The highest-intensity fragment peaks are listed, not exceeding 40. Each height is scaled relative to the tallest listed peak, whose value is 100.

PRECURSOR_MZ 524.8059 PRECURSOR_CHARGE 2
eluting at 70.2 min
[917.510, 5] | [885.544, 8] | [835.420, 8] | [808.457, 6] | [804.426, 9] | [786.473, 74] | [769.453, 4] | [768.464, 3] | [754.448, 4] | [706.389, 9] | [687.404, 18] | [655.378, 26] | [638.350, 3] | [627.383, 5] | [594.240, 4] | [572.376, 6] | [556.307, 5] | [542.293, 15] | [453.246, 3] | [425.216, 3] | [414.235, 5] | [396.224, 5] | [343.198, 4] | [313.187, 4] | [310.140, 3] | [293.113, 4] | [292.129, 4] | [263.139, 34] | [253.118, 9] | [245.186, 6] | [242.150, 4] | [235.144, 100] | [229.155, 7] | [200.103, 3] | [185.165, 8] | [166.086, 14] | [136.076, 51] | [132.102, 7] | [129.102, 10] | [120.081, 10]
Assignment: YVVDKAQLL (almost certain)
PTMs: none; Calculated mass: 1047.5964 Da; Precursor error: +0.8 ppm; Bonds covered: 6 of 8; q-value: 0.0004; Measured neutral mass: 1047.597 Da
Ions assigned: 132.102 y1, 136.076 imm(Y), 200.103 AQ internal, 235.144 a2, 242.150 QL internal, 245.186 y2, 263.139 b2, 313.187 AQL internal, 343.198 VDK internal, 414.235 VDKA internal, 572.376 y5, 687.404 y6, 768.464 y7-H2O, 769.453 y7-NH3, 786.473 y7, 804.426 b7, 885.544 y8, 917.510 b8

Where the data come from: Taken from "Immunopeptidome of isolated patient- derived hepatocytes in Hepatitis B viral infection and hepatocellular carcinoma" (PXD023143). Sample from Homo sapiens. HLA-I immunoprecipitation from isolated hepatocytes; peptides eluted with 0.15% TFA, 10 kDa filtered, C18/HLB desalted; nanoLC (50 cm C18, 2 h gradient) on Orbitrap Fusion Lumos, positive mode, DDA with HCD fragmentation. Experimental condition: extract: HLA-I bound peptides (immunoprecipitation). No enzymatic digestion preceded the measurement of these peptides. MS instrument: Orbitrap Fusion Lumos | fragmentation: HCD.